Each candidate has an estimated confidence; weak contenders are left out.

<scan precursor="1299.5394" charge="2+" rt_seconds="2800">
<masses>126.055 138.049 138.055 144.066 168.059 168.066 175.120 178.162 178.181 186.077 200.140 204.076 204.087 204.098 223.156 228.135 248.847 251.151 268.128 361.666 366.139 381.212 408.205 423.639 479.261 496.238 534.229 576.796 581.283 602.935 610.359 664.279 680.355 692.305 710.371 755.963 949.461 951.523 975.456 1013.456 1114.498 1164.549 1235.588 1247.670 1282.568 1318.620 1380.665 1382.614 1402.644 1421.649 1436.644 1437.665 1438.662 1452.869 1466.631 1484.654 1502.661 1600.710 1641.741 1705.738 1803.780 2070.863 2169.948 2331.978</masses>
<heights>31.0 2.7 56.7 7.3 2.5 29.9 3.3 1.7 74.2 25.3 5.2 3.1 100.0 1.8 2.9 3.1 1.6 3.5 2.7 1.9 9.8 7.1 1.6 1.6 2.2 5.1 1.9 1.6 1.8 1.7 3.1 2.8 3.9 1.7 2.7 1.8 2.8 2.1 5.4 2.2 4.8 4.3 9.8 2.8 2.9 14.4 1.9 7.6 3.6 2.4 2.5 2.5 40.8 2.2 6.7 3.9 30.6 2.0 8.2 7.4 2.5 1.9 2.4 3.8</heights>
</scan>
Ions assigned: 138.055: ox HexNAc fragment | 144.066: ox HexNAc fragment | 168.066: ox HexNAc-2H2O | 175.120: y1 | 186.077: ox HexNAc-H2O | 204.087: ox HexNAc | 366.139: ox HexHexNAc | 581.283: y4 | 680.355: y5 | 949.461: y8-CH4SO | 1013.456: y8 | 1114.498: y9 | 1502.661: Y1 | 1705.738: Y2
Peptide candidates: {"N(+1298.48)ATGM(+15.99)EVGWYR": "90%"}
Theoretical neutral mass: 2597.0473 Da | Mass error: +6.5 ppm | Matched intensity: 48% | Backbone bonds with an ion: 5 of 10

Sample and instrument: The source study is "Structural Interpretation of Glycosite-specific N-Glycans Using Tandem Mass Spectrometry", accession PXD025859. Recorded for this sample: organism: Mus musculus; material: brain; treatment: fucosidase. Peptides were produced with trypsin as the protease. Recorded with HCD fragmentation (instrument: Orbitrap Fusion Lumos).